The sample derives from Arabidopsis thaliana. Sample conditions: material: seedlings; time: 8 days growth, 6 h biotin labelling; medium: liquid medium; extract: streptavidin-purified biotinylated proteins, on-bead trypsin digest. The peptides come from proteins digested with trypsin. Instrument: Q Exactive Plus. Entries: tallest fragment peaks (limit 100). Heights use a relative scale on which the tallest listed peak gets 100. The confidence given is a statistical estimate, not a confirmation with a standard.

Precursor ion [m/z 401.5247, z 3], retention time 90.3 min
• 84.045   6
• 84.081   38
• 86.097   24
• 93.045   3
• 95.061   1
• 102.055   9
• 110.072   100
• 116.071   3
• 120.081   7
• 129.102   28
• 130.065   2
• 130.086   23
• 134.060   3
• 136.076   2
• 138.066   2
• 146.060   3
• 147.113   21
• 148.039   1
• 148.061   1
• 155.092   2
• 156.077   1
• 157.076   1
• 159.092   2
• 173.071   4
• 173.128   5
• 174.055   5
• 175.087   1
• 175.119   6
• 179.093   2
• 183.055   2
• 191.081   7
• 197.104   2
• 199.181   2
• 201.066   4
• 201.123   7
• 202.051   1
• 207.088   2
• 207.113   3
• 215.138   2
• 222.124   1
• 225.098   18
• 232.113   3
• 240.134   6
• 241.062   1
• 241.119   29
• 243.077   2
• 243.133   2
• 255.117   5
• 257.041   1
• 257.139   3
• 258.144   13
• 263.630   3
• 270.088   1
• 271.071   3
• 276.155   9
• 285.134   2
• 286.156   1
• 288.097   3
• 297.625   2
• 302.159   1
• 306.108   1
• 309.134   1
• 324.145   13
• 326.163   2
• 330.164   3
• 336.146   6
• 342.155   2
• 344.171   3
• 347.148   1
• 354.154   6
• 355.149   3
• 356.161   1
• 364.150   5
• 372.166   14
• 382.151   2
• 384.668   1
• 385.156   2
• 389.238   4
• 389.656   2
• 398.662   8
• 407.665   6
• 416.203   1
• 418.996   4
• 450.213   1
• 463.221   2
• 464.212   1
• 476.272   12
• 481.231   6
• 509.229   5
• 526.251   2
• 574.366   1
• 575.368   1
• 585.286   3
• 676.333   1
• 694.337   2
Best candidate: HSFHW[+31.9898]SLEK, probability 90%
Mods: dioxidation on W5
Molecular formula: C55H75N15O16
Monoisotopic mass: 1201.5516 Da
Cleavages seen: 7 of 8
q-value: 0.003
Precursor neutral mass: 1201.552 Da
Fragment ions: 147.113: y1 | 276.155: y2 | 389.238: y3 | 476.272: y4 | 694.337: y5 | 416.203: y6²⁺ | 225.098: b2 | 372.166: b3 | 509.229: b4 | 255.117: b4²⁺ | 364.150: b5²⁺ | 407.665: b6²⁺ | 464.212: b7²⁺ | 129.102: y1-H2O | 130.086: y1-NH3 | 258.144: y2-H2O | 676.333: y5-H2O | 481.231: y7-NH3²⁺ | 207.088: b2-H2O | 354.154: b3-H2O | 355.149: b5-H2O²⁺ | 398.662: b6-H2O²⁺ | 197.104: a2 | 344.171: a3 | 173.128: int. SL-CO | 201.123: int. SL | 215.138: int. LE-CO | 243.133: int. LE | 257.139: int. FH-CO | 285.134: int. FH | 288.097: int. W[+31.9898]S-H2O | 306.108: int. W[+31.9898]S | 330.164: int. SLE | 84.045: immonium E-H2O | 84.081: immonium K-NH3 | 86.097: immonium L/I | 102.055: immonium E | 110.072: immonium H | 120.081: immonium F | 159.092: immonium W